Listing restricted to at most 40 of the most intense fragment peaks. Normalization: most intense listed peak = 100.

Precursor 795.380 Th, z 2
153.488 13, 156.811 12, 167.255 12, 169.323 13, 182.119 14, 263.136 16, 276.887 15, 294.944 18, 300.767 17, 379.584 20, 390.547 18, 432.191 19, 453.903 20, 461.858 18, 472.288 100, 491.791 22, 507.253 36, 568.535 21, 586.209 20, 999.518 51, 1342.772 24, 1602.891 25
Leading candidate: SNSSGGTGGGDLQPSLR (tentative, 60%)
Precursor neutral mass: 1588.745 Da
Annotation:
153.488 13 (?), 156.811 12 (?), 167.255 12 (?), 169.323 13 (?), 182.119 14 (?), 263.136 16 (?), 276.887 15 (?), 294.944 18 (?), 300.767 17 (?), 379.584 20 (?), 390.547 18 (?), 432.191 19 (?), 453.903 20 (?), 461.858 18 (?), 472.288 100 (y(4)), 491.791 22 (?), 507.253 36 (?), 568.535 21 (?), 586.209 20 (?), 999.518 51 (y(10)), 1342.772 24 (?), 1602.891 25 (?)

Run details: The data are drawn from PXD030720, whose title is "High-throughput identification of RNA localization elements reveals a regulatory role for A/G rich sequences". The sample under study is from Mus musculus. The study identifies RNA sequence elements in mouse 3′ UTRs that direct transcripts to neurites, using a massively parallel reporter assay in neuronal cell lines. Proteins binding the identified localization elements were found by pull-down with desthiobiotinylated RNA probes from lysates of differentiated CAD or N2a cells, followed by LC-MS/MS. Desthiobiotinylated in vitro transcribed RNA probes on streptavidin beads incubated with differentiated CAD or N2a cell lysate; eluates TCA-precipitated, microwave-assisted trypsin digestion; nanoAcquity UPLC with Q Exactive, HCD; MaxQuant label-free. Conditions of this sample: material: RNA pull-down eluate from differentiated neuronal cell lysate; extract: desthiobiotinylated RNA affinity purification. Protein cleavage by trypsin. Mass spectrometer: Q Exactive HF. Processing: isotope clusters collapsed and converted to charge 1; other peaks left as measured.